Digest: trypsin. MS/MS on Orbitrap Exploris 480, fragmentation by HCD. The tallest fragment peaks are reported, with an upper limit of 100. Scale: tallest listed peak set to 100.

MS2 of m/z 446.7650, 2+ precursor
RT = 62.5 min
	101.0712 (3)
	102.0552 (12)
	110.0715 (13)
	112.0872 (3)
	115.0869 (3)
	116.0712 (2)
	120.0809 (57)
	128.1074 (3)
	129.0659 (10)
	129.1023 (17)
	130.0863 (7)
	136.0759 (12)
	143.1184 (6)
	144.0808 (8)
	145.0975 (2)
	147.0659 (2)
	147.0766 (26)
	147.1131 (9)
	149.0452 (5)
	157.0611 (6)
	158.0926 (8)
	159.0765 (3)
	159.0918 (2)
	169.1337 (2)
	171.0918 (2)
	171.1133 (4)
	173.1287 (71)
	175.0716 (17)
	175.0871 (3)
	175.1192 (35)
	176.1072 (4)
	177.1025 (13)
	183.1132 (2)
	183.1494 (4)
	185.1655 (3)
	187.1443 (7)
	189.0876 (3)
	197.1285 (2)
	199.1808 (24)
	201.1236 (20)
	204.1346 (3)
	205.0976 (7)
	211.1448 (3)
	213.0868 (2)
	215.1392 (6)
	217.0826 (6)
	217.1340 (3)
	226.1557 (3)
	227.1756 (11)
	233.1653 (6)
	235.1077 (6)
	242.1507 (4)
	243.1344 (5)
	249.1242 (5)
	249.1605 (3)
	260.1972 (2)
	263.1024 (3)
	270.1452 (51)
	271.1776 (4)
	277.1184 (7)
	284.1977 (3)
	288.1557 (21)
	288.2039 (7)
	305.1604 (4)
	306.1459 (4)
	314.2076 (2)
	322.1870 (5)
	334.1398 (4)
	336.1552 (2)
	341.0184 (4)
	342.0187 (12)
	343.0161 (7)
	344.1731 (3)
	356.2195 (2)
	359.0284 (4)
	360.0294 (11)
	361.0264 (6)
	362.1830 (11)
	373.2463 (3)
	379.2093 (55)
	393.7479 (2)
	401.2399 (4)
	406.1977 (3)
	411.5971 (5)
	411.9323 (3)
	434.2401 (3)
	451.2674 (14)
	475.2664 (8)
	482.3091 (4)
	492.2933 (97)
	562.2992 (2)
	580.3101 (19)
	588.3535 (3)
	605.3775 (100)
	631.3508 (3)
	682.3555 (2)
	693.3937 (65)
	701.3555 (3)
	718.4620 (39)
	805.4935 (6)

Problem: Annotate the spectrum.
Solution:
112.0872  immonium R-NH3
120.0809  immonium F
143.1184  int. LG-CO
147.0766  a_2
157.0611  b_2-H2O
158.0926  y_1-NH3
171.1133  int. LG
173.1287  int. SL-CO
175.0716  b_2
175.1192  y_1
177.1025  int. GF-CO
183.1132  int. SL-H2O
199.1808  int. LL-CO
201.1236  int. SL
205.0976  int. GF
227.1756  int. LL
270.1452  b_3-H2O
284.1977  int. LLG
288.1557  b_3
305.1604  y_2-NH3
314.2076  int. SLL
322.1870  y_2
362.1830  y_3-NH3
373.2463  a_4
379.2093  y_3
401.2399  b_4
475.2664  y_4-NH3
492.2933  y_4
588.3535  y_5-NH3
605.3775  y_5
718.4620  y_6
805.4935  y_7

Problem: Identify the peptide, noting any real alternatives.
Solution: SSLLLGFR (99%)

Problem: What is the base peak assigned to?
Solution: The ion y_5 accounts for m/z 605.3775: the last 5 residues (LLGFR), charge 1+.

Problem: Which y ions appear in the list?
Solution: y1, y2, y3, y4, y5, y6 and y7.